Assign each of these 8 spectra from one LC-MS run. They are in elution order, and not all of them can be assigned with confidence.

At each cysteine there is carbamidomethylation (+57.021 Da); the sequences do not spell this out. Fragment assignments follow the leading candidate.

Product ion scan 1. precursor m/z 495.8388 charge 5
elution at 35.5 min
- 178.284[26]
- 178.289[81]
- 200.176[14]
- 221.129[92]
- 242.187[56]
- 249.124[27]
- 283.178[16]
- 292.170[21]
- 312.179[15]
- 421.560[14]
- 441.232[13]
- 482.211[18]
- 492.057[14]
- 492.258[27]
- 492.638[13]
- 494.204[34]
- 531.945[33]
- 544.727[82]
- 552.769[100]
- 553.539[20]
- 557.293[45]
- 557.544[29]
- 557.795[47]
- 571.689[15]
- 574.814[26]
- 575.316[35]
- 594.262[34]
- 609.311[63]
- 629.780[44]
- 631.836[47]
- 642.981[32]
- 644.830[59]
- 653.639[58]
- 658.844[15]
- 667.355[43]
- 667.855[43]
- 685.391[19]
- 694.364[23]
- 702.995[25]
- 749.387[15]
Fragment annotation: y(2) at 312.179, y(8)^2+ at 494.204, y(9)^2+ at 544.727, b(10)^2+ at 552.769, y(10)^2+ at 594.262, b(11)^2+ at 609.311, y(11)^2+ at 629.780, b(12)^2+ at 644.830, b(13)^2+ at 694.364
Matches: {"M[+15.9949]HAEGRPVD[-18.0106]ILAVTGNMDEEHR": 0.20, "M[+15.9949]HAE[-18.0106]GRPVDILAVTGNMDEEHR": 0.15}
Positional isomers that this scan does not fully resolve.

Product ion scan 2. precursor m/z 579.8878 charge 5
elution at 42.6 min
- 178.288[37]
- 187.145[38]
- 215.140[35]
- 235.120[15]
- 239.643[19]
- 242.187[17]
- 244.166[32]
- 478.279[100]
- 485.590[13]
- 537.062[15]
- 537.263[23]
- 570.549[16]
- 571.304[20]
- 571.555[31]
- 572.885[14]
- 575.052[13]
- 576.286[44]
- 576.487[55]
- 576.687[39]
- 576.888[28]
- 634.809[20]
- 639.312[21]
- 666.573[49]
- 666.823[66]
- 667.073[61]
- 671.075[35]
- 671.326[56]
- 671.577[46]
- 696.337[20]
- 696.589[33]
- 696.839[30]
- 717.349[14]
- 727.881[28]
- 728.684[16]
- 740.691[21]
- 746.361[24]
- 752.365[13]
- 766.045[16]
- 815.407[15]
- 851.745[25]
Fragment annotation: a(2) at 187.145, b(2) at 215.140, y(4)^2+ at 239.643, y(2) at 244.166, y(4) at 478.279, y(23)^5+ at 537.062, y(23)^5+ M+1 at 537.263, parent-H2O^5+ at 576.286, parent-NH3^5+ at 576.487, parent-NH3^5+ M+1 at 576.687, parent-NH3^5+ M+2 at 576.888, b(20)^3+ at 752.365, y(20)^3+ at 766.045, y(7) at 815.407, y(22)^3+ at 851.745
Matches: {"LTQEQLDNFRQEVHGN[+0.9840]GLSSYPHPK": 0.40, "LTQEQLDN[+0.9840]FRQEVHGNGLSSYPHPK": 0.25, "LTQ[+0.9840]EQLDNFRQEVHGNGLSSYPHPK": 0.05, "LTQEQ[+0.9840]LDNFRQEVHGNGLSSYPHPK": 0.05}
Positional isomers that this scan does not fully resolve.

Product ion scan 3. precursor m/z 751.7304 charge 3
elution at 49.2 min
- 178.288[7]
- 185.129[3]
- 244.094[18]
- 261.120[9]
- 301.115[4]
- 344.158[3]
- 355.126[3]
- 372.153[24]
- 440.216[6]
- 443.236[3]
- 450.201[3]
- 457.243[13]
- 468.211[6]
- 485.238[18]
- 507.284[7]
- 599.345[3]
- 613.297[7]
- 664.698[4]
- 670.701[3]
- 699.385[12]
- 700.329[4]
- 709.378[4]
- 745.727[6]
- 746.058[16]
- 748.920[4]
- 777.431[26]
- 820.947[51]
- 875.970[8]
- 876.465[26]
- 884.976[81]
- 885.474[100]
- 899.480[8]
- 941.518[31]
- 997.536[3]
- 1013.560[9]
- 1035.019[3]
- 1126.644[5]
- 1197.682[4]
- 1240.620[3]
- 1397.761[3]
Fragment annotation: -
Matches: not identified

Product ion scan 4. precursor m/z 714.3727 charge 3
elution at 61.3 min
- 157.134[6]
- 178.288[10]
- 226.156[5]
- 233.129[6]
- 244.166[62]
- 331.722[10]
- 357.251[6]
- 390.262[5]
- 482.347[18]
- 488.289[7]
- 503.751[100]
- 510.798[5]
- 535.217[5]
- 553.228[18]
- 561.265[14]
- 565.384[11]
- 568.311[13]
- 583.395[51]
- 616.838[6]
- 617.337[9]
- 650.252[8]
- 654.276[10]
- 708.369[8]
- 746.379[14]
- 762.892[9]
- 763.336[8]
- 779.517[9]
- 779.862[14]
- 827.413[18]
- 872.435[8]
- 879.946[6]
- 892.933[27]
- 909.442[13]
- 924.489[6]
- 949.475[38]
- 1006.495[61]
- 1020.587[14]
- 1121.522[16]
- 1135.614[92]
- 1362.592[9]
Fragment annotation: y(2)-H2O at 226.156, y(2) at 244.166, b(6)-H2O^2+ at 331.722, y(3) at 357.251, b(7)^2+ at 390.262, b(4) at 482.347, y(4) at 488.289, y(8)^2+ at 503.751, b(10)^2+ at 510.798, internal-PVD[-18.0106]GSD at 553.228, y(9)^2+ at 561.265, b(5)-H2O at 565.384, b(11)^2+ at 568.311, b(5) at 583.395, b(12)^2+ at 616.838, y(5) at 617.337, internal-PYEEM at 650.252, parent-H2O^3+ at 708.369, y(6) at 746.379, b(14)^2+ at 762.892, internal-PYEEMI at 763.336, b(7) at 779.517, y(14)^2+ at 779.862, b(15)^2+ at 827.413, b(16)^2+ at 892.933, y(7) at 909.442, b(17)^2+ at 949.475, y(8) at 1006.495, b(10) at 1020.587, y(9) at 1121.522, b(11) at 1135.614, y(12) at 1362.592
Matches: {"RLVITPVD[-18.0106]GSDPYEEMIPK": 0.45, "RLVITPVDGS[-18.0106]DPYEEMIPK": 0.45}
Positional isomers that this scan does not fully resolve.

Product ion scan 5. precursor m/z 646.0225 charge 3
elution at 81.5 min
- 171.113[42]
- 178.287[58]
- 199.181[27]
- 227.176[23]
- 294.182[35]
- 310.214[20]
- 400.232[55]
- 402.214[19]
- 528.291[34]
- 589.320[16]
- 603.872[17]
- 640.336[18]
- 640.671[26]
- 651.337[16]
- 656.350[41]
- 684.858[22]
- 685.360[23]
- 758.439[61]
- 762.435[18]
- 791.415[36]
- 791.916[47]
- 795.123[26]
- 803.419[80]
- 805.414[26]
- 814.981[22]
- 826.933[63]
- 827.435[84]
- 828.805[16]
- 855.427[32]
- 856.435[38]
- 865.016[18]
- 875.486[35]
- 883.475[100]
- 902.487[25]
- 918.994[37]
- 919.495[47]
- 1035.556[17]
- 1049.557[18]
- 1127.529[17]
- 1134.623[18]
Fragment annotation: b(2) at 171.113, y(2) at 294.182, y(15)^3+ at 589.320, y(5) at 651.337, y(11)^2+ at 684.858, y(11)^2+ M+1 at 685.360, y(13)^2+ at 791.415, y(13)^2+ M+1 at 791.916, y(14)^2+ at 826.933, y(14)^2+ M+1 at 827.435, y(7) at 855.427, y(15)^2+ at 883.475, y(16)^2+ at 918.994, y(16)^2+ M+1 at 919.495, y(9) at 1127.529
Matches: {"VAIANVLKEE[+14.0157]GFIEDFK": 0.45, "VAIANVLKE[+14.0157]EGFIEDFK": 0.45}
Positional isomers that this scan does not fully resolve.

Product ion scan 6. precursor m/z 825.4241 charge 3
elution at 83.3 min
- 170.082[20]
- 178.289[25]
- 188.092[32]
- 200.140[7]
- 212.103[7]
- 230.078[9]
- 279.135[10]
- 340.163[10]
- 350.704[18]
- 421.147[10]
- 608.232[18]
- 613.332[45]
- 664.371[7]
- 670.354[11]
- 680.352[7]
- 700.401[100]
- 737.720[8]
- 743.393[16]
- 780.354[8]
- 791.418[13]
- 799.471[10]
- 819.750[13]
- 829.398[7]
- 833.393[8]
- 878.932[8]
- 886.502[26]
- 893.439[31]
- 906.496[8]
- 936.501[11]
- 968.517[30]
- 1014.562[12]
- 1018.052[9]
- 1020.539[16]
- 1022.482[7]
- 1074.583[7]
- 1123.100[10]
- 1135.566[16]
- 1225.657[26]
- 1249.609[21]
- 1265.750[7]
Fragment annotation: -
Matches: none found

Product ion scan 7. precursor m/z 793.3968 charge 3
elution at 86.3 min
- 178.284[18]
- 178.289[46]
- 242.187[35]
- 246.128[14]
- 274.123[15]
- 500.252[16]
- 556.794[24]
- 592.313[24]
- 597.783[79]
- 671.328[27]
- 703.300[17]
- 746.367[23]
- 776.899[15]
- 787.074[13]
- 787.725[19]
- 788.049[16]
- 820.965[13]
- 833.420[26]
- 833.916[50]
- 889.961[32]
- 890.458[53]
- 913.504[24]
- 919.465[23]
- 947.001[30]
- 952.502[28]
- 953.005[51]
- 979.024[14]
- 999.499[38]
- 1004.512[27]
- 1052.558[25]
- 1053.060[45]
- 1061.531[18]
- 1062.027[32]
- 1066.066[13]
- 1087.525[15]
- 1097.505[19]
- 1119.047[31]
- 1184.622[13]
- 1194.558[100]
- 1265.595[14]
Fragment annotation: -
Matches: none found

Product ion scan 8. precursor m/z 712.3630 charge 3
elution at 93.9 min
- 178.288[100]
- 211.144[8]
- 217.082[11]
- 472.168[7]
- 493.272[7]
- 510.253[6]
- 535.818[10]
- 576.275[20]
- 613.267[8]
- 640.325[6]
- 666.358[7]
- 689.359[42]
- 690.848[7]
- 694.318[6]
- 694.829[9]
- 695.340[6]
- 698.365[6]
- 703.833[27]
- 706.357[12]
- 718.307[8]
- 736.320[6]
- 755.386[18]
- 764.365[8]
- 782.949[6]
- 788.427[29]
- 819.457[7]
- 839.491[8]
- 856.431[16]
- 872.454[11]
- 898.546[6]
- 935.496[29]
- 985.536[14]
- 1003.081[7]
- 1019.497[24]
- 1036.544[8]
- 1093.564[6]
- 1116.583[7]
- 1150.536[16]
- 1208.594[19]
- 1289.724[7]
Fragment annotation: y(9)^2+ at 510.253, y(6) at 698.365, parent-H2O^3+ at 706.357, y(7) at 755.386, y(8) at 856.431, b(8) at 872.454, b(9) at 985.536, y(9) at 1019.497, b(10) at 1116.583, y(10) at 1150.536
Matches: {"PTVIFADQIMYTGFAYAAR": 0.90}
Modified residues: none
Precursor error: +5.3 ppm
Share of listed intensity explained: 23%

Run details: Sample: Escherichia coli. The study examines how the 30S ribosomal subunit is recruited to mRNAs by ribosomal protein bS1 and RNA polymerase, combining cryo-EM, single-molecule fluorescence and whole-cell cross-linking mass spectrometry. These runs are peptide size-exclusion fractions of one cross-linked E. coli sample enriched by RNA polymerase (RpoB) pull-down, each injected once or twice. Recorded for this sample: fraction: peptide SEC fraction 8. Protease for the digest: trypsin. Fragmentation by HCD; spectra measured on Orbitrap Fusion Lumos.